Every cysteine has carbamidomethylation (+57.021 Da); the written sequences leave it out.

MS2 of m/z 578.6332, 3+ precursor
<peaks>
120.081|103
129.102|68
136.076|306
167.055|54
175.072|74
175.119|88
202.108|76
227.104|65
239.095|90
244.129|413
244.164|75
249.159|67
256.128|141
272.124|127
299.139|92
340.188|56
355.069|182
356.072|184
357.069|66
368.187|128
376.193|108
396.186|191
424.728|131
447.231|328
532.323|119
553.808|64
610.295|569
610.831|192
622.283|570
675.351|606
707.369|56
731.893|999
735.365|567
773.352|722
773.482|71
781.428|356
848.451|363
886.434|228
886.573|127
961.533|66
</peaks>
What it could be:
1. YKGHTADLLDLSWSK, 0.60
Fragment annotation:
735.365 → y6
368.187 → y6(2+)
848.451 → y7
424.728 → y7(2+)
961.533 → y8
773.352 → b7
886.434 → b8
129.102 → y1-18
136.076 → Y immonium

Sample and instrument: The specimen is from Mus musculus. Astrocyte polyribosome-associated proteins were identified by translating ribosome affinity purification (anti-GFP pull-down) from brains of BacTRAP mice expressing eGFP-tagged ribosomal protein L10a in astrocytes (Aldh1l1 promoter). Wild-type mouse brains processed the same way serve as negative controls; five biological replicates per genotype. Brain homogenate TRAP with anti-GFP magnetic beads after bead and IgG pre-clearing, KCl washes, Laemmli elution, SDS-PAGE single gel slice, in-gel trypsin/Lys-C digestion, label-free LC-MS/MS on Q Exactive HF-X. The enzyme used for digestion was trypsin. Peptides were fragmented with HCD.